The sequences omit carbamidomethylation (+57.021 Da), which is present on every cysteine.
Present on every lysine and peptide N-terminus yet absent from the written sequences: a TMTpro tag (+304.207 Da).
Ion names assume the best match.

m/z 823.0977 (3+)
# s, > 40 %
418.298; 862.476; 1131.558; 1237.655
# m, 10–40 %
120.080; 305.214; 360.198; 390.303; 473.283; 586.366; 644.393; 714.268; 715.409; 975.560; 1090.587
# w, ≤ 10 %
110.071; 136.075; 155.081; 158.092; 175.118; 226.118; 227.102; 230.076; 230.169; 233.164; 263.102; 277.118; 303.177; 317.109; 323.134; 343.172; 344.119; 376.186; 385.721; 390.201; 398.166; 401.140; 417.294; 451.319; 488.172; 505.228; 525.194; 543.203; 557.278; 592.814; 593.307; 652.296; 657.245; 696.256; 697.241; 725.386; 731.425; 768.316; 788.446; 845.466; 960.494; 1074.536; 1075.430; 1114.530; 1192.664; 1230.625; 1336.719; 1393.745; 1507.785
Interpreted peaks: b1 = 418.298, y11 = 1237.655, b9 = 1131.558, y8 = 862.476, b3 = 644.393, y10 = 1090.587, y9 = 975.560, y4 = 360.198, immonium F = 120.080, a1 = 390.303, y5 = 473.283, y7 = 715.409, y6 = 586.366, tag ion = 305.214, b7 = 960.494, b10 = 1230.625, b4 = 731.425, y1 = 175.118, y13 = 1393.745, int FE = 277.118, int IFE = 390.201, int PESGGD = 543.203, int FDI = 376.186, y3 = 303.177, y4-17 = 343.172, b5 = 788.446, int FD = 263.102, b8 = 1074.536, int PE = 227.102, y12 = 1336.719, int DN = 230.076, int DIFE = 505.228, int SGGD = 317.109, b6 = 845.466, b9-17 = 1114.530, y1-17 = 158.092, y14 = 1507.785, int GGDN = 344.119
Matches:
  IPESGGDNGVFDIFELIGGAR | 99%
Chemical formula: C104[13C]7H172N26[15N]2O35
Calculated monoisotopic mass: 2466.2715 Da
Matched intensity: 86%
Organism: Mus musculus
Neutral mass: 2466.271 Da

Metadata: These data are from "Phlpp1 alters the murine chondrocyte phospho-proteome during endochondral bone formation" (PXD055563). In terms of species, the sample is from Mus musculus. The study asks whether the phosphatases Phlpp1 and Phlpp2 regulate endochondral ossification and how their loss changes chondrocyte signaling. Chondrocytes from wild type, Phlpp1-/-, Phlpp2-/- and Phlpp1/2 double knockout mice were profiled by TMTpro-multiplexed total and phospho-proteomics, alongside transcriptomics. Sample conditions: material: chondrocytes; extract: phosphopeptide enriched (Fe-NTA); fraction: 10. The enzyme used for digestion was trypsin. The mass spectrometer used for acquisition was Orbitrap Fusion Lumos.